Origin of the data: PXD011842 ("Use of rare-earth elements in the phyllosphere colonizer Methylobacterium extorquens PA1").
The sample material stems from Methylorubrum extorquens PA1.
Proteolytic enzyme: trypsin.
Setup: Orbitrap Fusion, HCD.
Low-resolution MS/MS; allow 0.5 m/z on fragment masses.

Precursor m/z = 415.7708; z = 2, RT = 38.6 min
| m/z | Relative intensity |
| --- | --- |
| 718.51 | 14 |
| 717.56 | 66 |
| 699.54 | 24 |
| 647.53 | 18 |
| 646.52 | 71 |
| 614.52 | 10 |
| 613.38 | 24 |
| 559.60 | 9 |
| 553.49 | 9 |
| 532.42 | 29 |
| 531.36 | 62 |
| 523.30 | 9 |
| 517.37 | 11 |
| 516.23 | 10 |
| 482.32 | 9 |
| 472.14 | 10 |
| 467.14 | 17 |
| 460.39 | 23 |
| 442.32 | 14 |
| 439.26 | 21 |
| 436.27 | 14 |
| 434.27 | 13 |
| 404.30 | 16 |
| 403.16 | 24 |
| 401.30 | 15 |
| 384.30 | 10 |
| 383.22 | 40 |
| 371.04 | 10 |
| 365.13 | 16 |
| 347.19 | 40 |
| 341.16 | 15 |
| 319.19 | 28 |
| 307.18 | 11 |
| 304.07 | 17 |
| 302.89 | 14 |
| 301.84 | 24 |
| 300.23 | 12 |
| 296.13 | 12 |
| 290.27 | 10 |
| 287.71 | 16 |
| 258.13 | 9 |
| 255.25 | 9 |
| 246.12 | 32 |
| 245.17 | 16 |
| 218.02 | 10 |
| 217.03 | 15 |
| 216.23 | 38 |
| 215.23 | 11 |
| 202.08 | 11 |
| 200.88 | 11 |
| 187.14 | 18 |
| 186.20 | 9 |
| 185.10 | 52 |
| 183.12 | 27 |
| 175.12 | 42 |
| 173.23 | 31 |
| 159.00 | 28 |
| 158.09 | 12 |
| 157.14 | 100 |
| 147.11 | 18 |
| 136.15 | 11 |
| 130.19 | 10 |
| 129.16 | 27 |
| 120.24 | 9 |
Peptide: IASVLTVK, probability 99%
Mods: none
Chemical formula: C38H71N9O11
Precursor error: -0.3 ppm
Explained intensity: 34%
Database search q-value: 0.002
Observed mass: 829.527 Da
Annotation: y1 +K (147.11), y2 +V (246.12), y3 +T (347.19), y4 +L (460.39), y6 +SV (646.52), y7 +A (717.56), b2 +IA (185.10), y1-H2O (129.16), a2 (157.14), y6 M+1 (647.53), y7 M+1 (718.51)